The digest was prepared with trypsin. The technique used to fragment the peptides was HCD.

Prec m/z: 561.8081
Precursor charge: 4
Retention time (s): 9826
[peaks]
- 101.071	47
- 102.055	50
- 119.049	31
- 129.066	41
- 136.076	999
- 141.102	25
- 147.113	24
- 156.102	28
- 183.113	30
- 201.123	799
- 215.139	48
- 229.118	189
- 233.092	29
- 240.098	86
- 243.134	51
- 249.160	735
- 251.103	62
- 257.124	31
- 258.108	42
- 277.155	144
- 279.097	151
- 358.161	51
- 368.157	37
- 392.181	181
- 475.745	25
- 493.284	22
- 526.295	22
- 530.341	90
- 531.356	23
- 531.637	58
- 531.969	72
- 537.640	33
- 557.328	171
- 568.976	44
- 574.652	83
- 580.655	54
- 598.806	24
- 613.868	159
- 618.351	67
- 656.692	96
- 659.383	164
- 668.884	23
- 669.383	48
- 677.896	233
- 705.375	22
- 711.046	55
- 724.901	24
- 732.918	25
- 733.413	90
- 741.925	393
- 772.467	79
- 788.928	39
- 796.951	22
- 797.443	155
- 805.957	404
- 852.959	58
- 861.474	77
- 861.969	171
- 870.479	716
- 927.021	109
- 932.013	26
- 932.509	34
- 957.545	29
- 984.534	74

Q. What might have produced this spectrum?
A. LYDIEQQQIRNALENIRK (99%)

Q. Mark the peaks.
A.
ion	m/z
imm. Y	136.076
int DI-CO	201.123
a(2)+	249.160
y(14)++	870.479
y(13)++	805.957
y(12)++	741.925
y(11)++	677.896
int DI	229.118
b(3)+	392.181
y(14)-NH3++	861.969
y(9)++	557.328
y(5)+	659.383
y(10)++	613.868
y(13)-NH3++	797.443
int YD	279.097
b(2)+	277.155
y(15)++	927.021
y(16)+++	656.692
y(12)-NH3++	733.413
y(4)+	530.341
int EQ-H2O	240.098
y(6)+	772.467
y(14)-H2O++	861.474
y(16)++	984.534
y(15)+++	618.351
int YD-CO	251.103
y(17)+++	711.046
y(14)+++	580.655
int DIE	358.161
int IE	243.134
imm. E	102.055
int IE-CO	215.139
y(11)-NH3++	669.383
imm. Q	101.071
int EQ	258.108
y(13)+++	537.640
int QQ	257.124
y(8)+	957.545
y(12)-H2O++	732.918
y(1)+	147.113
y(13)-H2O++	796.951

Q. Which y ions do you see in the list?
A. y1, y4, y5, y6, y8, y9, y10, y11, y12, y13, y14, y15, y16 and y17.

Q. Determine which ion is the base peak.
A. Ion imm. Y is the peak at m/z 136.076: the immonium ion of tyrosine.

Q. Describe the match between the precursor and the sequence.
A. Calculated m/z 561.8078 implies an error of +0.5 ppm.

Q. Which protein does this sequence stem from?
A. Lambda-crystallin homolog (CRYL1, Q9Y2S2), residues 34 to 51.